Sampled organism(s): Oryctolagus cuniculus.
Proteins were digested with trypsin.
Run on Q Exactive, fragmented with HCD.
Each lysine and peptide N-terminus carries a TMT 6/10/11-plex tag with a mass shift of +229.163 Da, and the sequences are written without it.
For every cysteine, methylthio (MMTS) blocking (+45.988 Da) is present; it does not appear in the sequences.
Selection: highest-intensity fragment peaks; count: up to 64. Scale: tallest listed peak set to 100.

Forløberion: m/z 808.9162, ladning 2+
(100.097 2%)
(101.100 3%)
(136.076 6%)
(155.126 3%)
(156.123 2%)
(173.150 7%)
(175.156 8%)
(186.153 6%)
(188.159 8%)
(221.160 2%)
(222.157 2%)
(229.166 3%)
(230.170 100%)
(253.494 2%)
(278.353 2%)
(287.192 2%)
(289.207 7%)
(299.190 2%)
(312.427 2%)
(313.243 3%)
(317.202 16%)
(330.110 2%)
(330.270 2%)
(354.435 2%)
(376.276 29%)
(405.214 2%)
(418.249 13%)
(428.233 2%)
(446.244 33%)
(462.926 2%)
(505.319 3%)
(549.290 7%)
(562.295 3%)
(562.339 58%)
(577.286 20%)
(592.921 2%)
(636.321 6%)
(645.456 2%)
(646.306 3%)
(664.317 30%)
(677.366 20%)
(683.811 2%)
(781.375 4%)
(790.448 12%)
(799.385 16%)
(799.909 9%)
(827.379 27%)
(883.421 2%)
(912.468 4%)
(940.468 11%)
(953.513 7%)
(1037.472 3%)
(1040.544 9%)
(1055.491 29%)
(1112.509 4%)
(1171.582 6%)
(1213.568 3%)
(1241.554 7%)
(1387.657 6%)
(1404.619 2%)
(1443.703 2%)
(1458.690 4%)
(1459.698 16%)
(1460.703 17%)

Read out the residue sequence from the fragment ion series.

Precursor m/z 808.9162 at 2+ works out to 1615.818 Da neutral mass.

y series, C-terminal residue first, counted from water plus a proton (19.018):
y1 376.276: +357.258 = K(+229.16)
y2 505.319: +129.043 = E
y3 562.339: +57.020 = G
y4 677.366: +115.027 = D
y5 790.448: +113.082 = L/I
y6 953.513: +163.065 = Y
y7 1040.544: +87.031 = S
y8 1171.582: +131.038 = M
Subtract the last y ion from the whole peptide (MH+): 445.24 = a gap (could be D + T, or E + S, after taking off the terminal +229.16, in either order)

b ladder, starting at 1.007 for a proton, read from the N-terminus:
b1 317.202: +316.195 = S with the terminal +229.16
b2 446.244: +129.042 = E
b3 577.286: +131.042 = M
b4 664.317: +87.031 = S
b5 827.379: +163.062 = Y
b6 940.468: +113.089 = L/I
b7 1055.491: +115.023 = D
b8 1112.509: +57.018 = G
b9 1241.554: +129.045 = E
Interval from the last b ion to the full peptide (MH+ less H2O): 357.26 = K(+229.16)

Sequence matched: SEMSYIDGEK (theoretical mass 1615.817 Da). The masses do not tell L from I, so that choice is not read from the ladders.

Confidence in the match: 99%
Explained peaks: 136.076 (immonium Y) | 230.170 (intact tag) | 289.207 (a1) | 317.202 (b1) | 376.276 (y1) | 418.249 (a2) | 428.233 (b2-18) | 446.244 (b2) | 505.319 (y2) | 549.290 (a3) | 562.339 (y3) | 577.286 (b3) | 636.321 (a4) | 646.306 (b4-18) | 664.317 (b4) | 677.366 (y4) | 790.448 (y5) | 799.385 (a5) | 799.909 (precursor-18^2) | 827.379 (b5) | 912.468 (a6) | 940.468 (b6) | 953.513 (y6) | 1037.472 (b7-18) | 1040.544 (y7) | 1055.491 (b7) | 1112.509 (b8) | 1171.582 (y8) | 1241.554 (b9)